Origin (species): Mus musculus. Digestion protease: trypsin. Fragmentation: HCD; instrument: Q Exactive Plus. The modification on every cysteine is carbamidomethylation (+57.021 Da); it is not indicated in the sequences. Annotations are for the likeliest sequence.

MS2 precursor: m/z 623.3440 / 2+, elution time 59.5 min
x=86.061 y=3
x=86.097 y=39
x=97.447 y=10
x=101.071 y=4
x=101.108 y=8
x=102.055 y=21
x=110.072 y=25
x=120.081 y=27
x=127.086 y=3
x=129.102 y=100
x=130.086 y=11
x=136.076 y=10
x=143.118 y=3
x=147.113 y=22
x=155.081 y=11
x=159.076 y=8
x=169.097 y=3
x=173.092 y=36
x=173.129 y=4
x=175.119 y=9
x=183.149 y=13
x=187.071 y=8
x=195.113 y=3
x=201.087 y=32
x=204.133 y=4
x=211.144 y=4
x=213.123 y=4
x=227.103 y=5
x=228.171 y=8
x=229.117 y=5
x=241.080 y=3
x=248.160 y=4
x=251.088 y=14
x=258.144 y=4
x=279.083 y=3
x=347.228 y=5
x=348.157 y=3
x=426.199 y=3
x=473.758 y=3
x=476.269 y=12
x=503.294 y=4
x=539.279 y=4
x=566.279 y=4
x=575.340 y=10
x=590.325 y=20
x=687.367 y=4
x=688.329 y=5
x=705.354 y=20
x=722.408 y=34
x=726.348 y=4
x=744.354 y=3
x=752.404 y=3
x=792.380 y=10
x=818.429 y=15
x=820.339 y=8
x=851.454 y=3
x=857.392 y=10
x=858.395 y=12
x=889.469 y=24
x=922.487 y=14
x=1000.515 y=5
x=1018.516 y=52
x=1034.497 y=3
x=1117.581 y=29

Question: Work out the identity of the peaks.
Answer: 1018.516 y9; 86.097 immonium L/I; 1117.581 y10; 889.469 y8; 102.055 immonium E; 590.325 y5; 705.354 y6; 818.429 y7; 175.119 y1; 228.171 b2; 101.108 a1; 1000.515 y9-H2O; 688.329 y6-NH3; 211.144 b2-NH3; 101.071 immonium Q; 503.294 y4

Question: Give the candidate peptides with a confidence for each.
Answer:
* KVEALDSLQSR: 99%